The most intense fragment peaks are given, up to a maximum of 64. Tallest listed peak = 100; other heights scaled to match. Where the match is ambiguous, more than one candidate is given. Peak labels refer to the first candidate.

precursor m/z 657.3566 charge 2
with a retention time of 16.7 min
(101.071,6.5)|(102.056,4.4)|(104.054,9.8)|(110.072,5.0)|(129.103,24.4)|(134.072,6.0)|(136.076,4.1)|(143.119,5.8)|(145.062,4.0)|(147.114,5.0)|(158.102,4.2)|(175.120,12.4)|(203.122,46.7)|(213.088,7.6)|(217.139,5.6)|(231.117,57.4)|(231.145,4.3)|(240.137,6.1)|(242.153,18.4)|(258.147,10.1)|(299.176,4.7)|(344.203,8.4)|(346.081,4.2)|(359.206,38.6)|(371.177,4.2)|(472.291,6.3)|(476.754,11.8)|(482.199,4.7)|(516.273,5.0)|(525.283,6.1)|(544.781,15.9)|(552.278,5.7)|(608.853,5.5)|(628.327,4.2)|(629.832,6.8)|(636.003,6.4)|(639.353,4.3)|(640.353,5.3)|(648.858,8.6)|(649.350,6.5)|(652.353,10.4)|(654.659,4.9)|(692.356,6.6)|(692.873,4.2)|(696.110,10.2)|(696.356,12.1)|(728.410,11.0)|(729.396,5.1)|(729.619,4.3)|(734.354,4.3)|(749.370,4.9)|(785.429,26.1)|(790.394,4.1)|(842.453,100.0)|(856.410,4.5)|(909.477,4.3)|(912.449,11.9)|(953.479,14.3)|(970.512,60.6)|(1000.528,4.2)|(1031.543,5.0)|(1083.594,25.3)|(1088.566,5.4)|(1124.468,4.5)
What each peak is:
175.120,y1
359.206,y3
472.291,y4
728.410,y7
785.429,y8
842.453,y9
970.512,y10
1083.594,y11
231.117,b2
344.203,b3
953.479,y10-NH3
476.754,y10-H2O 2+
696.356,b8-H2O
203.122,a2
242.153,internal-IQ
299.176,internal-IQG
101.071,immonium Q
104.054,immonium M
Proposed peptide: MVIQGGAGQIPSR
Conf.: very high
Calculated monoisotopic mass: 1312.6922 Da
Mass error: +4.9 ppm
Matched intensity: 62%
Bonds covered: 8 of 12
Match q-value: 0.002
Species: Acididesulfobacillus acetoxydans
Measured neutral mass: 1312.699 Da
Order not fixed by the main ion series: M1-V2, A7-Q9, P11-S12

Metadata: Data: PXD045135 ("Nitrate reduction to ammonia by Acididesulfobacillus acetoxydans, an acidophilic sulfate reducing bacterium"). Organism of origin: Acididesulfobacillus acetoxydans. Digested with trypsin. Spectra were recorded on Orbitrap Exploris 480 using HCD fragmentation.